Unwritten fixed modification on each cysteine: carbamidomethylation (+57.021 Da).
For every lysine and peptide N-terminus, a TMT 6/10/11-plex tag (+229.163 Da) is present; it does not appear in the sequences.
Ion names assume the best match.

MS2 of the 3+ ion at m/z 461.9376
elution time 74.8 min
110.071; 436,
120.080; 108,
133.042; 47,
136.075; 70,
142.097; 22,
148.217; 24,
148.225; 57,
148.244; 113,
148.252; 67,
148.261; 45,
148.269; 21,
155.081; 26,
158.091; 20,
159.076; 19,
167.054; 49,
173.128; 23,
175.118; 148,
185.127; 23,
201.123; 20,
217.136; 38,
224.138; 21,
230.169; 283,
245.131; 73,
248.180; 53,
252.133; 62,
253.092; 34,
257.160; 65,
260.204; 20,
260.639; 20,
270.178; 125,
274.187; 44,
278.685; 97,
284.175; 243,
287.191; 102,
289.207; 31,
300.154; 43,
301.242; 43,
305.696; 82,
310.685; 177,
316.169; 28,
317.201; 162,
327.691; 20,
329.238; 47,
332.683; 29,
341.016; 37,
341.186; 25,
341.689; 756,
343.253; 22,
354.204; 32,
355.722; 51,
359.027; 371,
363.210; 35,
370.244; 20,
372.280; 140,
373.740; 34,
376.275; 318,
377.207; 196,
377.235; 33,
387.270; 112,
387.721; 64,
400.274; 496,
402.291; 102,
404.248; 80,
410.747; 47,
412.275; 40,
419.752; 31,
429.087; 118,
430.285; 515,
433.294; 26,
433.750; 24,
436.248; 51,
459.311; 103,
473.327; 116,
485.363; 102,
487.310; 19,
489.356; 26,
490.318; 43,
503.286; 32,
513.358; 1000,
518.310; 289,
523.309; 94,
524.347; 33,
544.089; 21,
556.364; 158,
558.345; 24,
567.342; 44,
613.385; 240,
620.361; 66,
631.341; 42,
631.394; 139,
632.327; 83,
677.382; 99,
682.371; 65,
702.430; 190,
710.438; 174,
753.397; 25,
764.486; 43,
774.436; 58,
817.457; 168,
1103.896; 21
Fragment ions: 175.118 -> y1+, 274.187 -> y2+, 387.270 -> y3+, 518.310 -> y4+, 631.394 -> y5+, 702.430 -> y6+, 817.457 -> y7+, 317.201 -> b1+, 430.285 -> b2+, 567.342 -> b3+, 284.175 -> b3++, 682.371 -> b4+, 341.689 -> b4++, 377.207 -> b5++, 433.750 -> b6++, 158.091 -> y1-NH3+, 257.160 -> y2-NH3+, 370.244 -> y3-NH3+, 412.275 -> b2-H2O+, 332.683 -> b4-H2O++, 289.207 -> a1+, 402.291 -> a2+, 300.154 -> internal DAI, 316.169 -> internal AIM, 110.071 -> Imm-H, 230.169 -> whole tag
Candidate: SLHDAIMIVR, probability 0.99
Explained intensity: 40% | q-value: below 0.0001 | Precursor neutral mass: 1382.791 Da

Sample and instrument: Source organism: Felis catus. Recorded for this sample: material: kidney cortex. Proteolysis was carried out with trypsin. The instrument in this experiment was Orbitrap Fusion Lumos.